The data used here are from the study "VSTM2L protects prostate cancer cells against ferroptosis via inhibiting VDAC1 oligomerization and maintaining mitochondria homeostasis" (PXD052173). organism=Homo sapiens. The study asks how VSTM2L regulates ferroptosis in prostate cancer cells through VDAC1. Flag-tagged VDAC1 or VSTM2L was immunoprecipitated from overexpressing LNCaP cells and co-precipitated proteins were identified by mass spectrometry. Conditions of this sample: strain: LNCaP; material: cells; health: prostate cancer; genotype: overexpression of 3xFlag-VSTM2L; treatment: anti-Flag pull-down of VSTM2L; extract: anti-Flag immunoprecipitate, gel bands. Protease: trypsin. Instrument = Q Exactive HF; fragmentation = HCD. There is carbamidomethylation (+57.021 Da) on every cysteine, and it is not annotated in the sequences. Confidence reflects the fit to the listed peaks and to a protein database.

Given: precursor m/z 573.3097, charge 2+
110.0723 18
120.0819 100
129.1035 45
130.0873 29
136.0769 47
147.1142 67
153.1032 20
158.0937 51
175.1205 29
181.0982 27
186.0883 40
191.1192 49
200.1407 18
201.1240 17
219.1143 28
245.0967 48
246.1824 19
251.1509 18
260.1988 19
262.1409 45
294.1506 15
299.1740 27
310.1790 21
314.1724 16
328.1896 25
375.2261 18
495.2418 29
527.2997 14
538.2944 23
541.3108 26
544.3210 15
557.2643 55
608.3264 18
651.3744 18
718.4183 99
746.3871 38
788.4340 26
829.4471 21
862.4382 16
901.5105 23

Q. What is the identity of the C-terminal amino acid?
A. It is lysine (K).

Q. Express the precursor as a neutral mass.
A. 1144.605 Da. Working: subtract the proton mass 1.00728 from the m/z, then multiply by 2.

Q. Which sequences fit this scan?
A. PM(ox)IHIYLDK (0.85); alternatively none of these (0.15)

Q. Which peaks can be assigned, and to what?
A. immonium H (110.07), y1-H2O (129.10), y1-NH3 (130.09), immonium Y (136.08), y1 (147.11), b2-CH4SO (181.10), b2 (245.10), y2 (262.14), y3 (375.23), b4 (495.24), internal IHIY (527.30), y4 (538.29), p-CH4SO 2+ (541.31), b5 (608.33), y5 (651.37), y6 (788.43)

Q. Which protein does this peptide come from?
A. RNA-binding protein EWS (EWSR1, Q01844), residues 396 to 404.

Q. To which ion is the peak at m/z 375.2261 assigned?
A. The peak at m/z 375.2261 is the ion y3, which here means the last 3 residues (LDK), charge 1+.